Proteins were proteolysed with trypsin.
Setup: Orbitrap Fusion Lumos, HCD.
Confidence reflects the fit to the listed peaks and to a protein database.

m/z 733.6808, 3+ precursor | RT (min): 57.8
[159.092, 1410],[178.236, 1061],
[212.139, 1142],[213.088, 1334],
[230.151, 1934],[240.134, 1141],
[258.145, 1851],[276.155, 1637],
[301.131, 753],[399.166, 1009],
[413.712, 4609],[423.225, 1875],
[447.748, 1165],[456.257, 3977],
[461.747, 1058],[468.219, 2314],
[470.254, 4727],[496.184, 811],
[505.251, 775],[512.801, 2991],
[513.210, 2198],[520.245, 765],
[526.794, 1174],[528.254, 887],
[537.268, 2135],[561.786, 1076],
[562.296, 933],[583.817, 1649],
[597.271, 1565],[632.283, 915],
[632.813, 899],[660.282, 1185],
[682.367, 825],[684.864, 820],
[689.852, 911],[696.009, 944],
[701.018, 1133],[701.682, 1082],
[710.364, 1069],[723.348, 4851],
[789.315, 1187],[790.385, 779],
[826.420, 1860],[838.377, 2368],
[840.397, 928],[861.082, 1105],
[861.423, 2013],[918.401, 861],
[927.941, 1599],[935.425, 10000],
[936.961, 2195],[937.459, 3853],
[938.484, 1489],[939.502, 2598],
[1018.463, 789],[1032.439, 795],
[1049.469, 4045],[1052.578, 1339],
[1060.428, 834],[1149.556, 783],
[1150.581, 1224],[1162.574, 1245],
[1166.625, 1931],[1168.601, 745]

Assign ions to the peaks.
159.09 [imm. W], 212.14 [b2-H2O], 213.09 [int. PD], 230.15 [b2], 258.15 [y2-H2O], 276.16 [y2], 301.13 [int. WN], 399.17 [int. PDW], 413.71 [b7-H3PO4++], 423.23 [y3], 468.22 [y7++], 470.25 [b8-H3PO4++], 513.21 [int. NPDW], 520.25 [y4-NH3], 526.79 [b9-H3PO4++], 528.25 [int. ENRQ], 537.27 [y4], 583.82 [b10-H3PO4++], 632.81 [b10++], 660.28 [int. PDWNF], 689.85 [b12-H3PO4++], 701.02 [parent-H3PO4+++], 723.35 [y5], 826.42 [b7-H3PO4], 838.38 [y6], 918.40 [y7-NH3], 935.43 [y7], 939.50 [b8-H3PO4], 1018.46 [b16-NH3++], 1032.44 [y8-NH3], 1049.47 [y8], 1052.58 [b9-H3PO4], 1150.58 [b9], 1162.57 [y9], 1166.63 [b10-H3PO4]

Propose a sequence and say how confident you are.
TKENRQS(+79.97)IINPDWNFEK
ID confidence: 0.90
Also possible: T(+79.97)KENRQSIINPDWNFEK, 0.10
Positional isomers that this scan does not fully resolve.

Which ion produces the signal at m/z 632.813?
m/z 632.813 is identified as b10++, representing the first 10 residues (TKENRQSIIN), charge 2+.

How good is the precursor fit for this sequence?
The theoretical value, m/z 733.6792, yields a relative error of +2.2 ppm.

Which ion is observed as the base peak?
Ion y7 is the peak at m/z 935.425: the last 7 residues (PDWNFEK), charge 1+.

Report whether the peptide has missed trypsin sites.
Missed cleavage count: 2; located after K2 and R5.